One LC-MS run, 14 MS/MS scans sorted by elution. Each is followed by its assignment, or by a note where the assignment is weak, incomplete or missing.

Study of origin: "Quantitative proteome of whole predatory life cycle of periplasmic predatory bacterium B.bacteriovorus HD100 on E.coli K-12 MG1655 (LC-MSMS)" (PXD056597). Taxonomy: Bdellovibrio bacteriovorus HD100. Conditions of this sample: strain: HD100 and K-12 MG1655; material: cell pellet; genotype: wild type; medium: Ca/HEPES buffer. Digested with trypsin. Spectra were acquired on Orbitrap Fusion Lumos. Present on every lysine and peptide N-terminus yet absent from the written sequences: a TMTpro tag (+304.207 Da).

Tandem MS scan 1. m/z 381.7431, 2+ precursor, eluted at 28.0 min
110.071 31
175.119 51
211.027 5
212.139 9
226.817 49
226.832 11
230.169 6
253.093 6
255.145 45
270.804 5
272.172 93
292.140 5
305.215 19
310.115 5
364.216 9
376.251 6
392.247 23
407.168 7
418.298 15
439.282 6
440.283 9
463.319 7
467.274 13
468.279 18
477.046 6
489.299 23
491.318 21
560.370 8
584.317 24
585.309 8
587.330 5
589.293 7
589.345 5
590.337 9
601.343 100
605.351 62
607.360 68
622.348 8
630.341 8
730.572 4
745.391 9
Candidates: no peptide assigned

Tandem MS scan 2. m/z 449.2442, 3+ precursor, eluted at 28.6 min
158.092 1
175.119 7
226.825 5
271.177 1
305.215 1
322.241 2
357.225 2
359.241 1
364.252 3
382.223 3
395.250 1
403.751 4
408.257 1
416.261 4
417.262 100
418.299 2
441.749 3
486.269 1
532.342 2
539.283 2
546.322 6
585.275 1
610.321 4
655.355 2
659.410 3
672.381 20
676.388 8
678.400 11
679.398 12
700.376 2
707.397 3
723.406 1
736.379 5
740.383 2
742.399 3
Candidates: unidentified

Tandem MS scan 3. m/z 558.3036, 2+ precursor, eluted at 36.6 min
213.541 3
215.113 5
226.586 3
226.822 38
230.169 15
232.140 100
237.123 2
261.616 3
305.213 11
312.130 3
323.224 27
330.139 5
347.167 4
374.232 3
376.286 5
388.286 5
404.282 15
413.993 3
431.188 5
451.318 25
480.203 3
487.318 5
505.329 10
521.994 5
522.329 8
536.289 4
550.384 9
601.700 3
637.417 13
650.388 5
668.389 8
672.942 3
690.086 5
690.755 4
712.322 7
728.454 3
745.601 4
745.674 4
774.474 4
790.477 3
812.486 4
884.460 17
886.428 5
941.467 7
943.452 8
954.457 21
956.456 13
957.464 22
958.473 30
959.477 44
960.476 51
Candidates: {"VTYTDGR": "65%"}
Explained peaks: y2 (232.14), y3 (347.17), y6 (712.32), b1 (404.28), b2 (505.33), b3 (668.39), b5 (884.46), y2-NH3 (215.11), y3-NH3 (330.14), y4-NH3 (431.19), b2-H2O (487.32), b3-H2O (650.39), a1 (376.29), tag ion (305.21)

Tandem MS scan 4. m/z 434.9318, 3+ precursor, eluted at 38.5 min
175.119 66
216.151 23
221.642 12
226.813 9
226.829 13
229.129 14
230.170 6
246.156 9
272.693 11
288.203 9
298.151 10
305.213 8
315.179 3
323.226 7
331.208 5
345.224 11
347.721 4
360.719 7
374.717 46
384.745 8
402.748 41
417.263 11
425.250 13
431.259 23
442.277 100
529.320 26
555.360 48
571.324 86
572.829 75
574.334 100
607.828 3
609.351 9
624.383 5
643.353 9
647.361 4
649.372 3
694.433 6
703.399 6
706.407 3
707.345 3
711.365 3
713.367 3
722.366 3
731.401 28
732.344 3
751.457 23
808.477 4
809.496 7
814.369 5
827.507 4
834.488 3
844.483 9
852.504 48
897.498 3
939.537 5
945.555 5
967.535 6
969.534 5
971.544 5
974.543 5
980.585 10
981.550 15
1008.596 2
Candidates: {"ETGRLPVAR": "98%"}
Explained peaks: y1 (175.12), y2 (246.16), y3 (345.22), y4 (442.28), y4 2+ (221.64), y5 (555.36), y7 2+ (384.75), b4 2+ (374.72), b5 2+ (431.26), b7 2+ (529.32), y2-NH3 (229.13), y4-NH3 (425.25), y6-NH3 (694.43), y6-NH3 2+ (347.72), y7-NH3 (751.46), y8-NH3 (852.50), b4-NH3 (731.40), b5-NH3 (844.48), internal TGR (315.18), tag ion (305.21)

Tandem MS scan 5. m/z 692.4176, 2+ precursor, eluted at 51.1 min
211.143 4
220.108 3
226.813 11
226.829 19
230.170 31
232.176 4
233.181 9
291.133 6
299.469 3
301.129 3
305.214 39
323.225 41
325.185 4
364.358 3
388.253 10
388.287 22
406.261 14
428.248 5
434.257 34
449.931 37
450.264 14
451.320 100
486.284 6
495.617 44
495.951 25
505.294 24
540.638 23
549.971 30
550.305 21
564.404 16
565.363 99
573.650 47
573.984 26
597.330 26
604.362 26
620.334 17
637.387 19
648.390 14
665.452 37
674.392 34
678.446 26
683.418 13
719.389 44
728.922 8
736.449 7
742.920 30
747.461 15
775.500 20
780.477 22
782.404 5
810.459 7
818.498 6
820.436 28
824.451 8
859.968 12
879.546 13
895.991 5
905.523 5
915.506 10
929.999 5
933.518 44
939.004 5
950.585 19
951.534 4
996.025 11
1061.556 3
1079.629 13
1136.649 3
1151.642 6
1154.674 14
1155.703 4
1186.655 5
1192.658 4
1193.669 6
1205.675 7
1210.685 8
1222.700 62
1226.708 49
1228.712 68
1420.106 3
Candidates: {"EAVDTIK": "85%"}
Explained peaks: y1 (451.32), y2 (564.40), y3 (665.45), y4 (780.48), y5 (879.55), y6 (950.59), b1 (434.26), b2 (505.29), b3 (604.36), b4 (719.39), b5 (820.44), b6 (933.52), b6-H2O (915.51), a1 (406.26), a6 (905.52), parent-H2O 2+ (683.42), tag ion (305.21)

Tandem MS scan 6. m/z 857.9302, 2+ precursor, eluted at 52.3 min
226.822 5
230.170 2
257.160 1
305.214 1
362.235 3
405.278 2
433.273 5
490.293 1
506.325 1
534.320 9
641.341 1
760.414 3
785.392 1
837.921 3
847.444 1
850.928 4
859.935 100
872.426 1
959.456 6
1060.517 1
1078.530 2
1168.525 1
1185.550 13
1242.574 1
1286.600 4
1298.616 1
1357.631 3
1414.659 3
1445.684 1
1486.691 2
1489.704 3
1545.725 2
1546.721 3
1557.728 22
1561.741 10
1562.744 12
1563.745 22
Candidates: no confident match

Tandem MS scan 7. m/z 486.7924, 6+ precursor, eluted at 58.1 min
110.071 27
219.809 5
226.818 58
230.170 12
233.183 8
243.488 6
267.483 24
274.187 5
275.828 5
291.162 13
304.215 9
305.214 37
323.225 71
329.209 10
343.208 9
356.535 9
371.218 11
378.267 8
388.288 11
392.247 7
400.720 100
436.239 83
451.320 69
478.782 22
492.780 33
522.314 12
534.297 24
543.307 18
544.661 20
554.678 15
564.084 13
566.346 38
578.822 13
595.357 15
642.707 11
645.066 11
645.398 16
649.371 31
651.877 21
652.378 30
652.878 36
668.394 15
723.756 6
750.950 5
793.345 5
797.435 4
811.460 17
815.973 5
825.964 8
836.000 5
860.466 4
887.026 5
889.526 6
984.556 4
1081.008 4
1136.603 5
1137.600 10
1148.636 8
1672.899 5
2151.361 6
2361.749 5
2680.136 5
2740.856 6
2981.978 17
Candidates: unknown

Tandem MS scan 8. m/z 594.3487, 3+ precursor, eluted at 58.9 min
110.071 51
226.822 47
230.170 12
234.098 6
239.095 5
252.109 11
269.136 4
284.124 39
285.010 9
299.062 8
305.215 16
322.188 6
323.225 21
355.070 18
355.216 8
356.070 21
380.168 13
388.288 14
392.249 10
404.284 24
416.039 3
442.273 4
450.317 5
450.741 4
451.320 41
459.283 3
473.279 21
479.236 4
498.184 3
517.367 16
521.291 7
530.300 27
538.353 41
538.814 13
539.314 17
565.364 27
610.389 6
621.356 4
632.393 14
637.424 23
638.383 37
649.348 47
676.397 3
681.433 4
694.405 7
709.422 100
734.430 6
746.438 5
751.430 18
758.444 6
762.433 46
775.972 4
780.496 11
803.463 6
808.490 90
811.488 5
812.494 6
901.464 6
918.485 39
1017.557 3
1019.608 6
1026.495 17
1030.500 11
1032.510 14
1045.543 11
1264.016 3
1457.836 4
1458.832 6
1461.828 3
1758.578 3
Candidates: not identified

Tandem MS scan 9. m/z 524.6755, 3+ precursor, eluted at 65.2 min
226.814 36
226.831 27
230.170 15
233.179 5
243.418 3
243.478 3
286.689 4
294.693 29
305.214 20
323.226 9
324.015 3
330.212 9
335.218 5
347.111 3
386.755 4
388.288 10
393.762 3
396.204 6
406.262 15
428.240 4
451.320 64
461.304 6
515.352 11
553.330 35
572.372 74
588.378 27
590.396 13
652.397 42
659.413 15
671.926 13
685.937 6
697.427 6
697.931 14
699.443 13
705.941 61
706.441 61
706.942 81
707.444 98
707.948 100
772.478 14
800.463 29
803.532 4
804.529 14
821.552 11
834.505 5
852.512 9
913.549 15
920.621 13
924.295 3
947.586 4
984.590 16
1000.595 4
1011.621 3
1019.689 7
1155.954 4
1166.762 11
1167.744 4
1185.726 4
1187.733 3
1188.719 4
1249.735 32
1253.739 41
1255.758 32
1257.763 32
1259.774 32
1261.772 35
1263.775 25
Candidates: {"TFVVTLKR": "90%"}
Explained peaks: y4 (821.55), y5 (920.62), y6 (1019.69), y7 (1166.76), b1 (406.26), b2 (553.33), b3 (652.40), b5 (852.51), y2-NH3 (590.40), y4-NH3 (804.53), b5-H2O (834.51), b6-H2O (947.59), tag ion (305.21)

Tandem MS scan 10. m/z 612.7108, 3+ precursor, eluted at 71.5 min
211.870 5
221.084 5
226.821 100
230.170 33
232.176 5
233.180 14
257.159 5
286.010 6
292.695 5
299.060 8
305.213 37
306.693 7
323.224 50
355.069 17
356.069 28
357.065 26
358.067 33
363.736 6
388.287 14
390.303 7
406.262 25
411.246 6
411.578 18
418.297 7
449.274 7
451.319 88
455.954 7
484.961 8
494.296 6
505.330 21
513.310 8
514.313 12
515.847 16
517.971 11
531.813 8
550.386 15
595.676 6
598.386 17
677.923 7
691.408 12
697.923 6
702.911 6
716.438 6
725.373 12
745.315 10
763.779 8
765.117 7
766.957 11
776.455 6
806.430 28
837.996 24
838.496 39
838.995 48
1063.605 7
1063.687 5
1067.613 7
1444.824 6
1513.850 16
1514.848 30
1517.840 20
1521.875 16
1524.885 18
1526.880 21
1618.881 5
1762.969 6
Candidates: {"TVWDKFK": "90%"}
Explained peaks: y1 (451.32), y2 (598.39), y3 2+ (515.85), b1 (406.26), b2 (505.33), b3 (691.41), b4 (806.43), tag ion (305.21)

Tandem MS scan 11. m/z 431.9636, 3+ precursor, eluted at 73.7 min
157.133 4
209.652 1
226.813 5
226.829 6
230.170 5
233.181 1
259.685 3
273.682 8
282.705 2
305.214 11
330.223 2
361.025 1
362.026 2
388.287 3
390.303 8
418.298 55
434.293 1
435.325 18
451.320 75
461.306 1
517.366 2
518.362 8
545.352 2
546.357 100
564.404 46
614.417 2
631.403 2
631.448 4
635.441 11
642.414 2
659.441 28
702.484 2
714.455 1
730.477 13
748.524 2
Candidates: {"LGAIAIK": "85%"}
Explained peaks: y1 (451.32), y2 (564.40), y2 2+ (282.71), y3 (635.44), y4 (748.52), b1 (418.30), b3 (546.36), b4 (659.44), b5 (730.48), y1-NH3 (434.29), a1 (390.30), a3 (518.36), a4 (631.45), a5 (702.48), tag ion (305.21)

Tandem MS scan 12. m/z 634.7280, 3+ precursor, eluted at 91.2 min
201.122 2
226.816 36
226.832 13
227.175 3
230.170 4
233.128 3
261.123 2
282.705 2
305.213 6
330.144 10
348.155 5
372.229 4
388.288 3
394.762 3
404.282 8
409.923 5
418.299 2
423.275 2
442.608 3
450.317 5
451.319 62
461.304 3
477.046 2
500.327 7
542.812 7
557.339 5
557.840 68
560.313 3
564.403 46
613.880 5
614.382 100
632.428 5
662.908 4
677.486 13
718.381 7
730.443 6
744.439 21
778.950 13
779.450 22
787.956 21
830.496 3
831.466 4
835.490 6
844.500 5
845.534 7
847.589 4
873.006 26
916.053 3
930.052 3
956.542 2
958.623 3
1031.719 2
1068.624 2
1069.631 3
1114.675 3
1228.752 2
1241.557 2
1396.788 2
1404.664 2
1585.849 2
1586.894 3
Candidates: {"TILVGGLLLSAGNLTR": "85%"}
Explained peaks: y5 (560.31), y7 (718.38), y8 (831.47), b3 (632.43), b6 (845.53), b7 (958.62), tag ion (305.21)

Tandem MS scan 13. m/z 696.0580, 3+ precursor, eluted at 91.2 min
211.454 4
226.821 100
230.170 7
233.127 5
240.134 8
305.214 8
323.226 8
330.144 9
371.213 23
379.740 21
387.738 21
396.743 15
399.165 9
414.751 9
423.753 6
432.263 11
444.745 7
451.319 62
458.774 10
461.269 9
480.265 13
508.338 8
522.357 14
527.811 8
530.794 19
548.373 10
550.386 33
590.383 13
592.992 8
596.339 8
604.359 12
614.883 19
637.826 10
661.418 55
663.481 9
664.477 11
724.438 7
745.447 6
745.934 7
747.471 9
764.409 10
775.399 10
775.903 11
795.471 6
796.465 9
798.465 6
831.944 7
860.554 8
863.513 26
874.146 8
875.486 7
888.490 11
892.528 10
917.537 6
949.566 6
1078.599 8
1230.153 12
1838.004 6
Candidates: {"DAIHFAWEFLTK": "85%"}
Explained peaks: y1 (451.32), b3 (604.36), b4 2+ (371.21), b5 (888.49), b5 2+ (444.75), b6 2+ (480.27), b8 2+ (637.83), tag ion (305.21)

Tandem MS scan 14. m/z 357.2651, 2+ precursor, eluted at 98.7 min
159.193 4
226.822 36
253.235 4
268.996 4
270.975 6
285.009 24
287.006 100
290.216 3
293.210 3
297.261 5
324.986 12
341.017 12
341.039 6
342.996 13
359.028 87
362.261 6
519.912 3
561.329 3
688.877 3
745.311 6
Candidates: unknown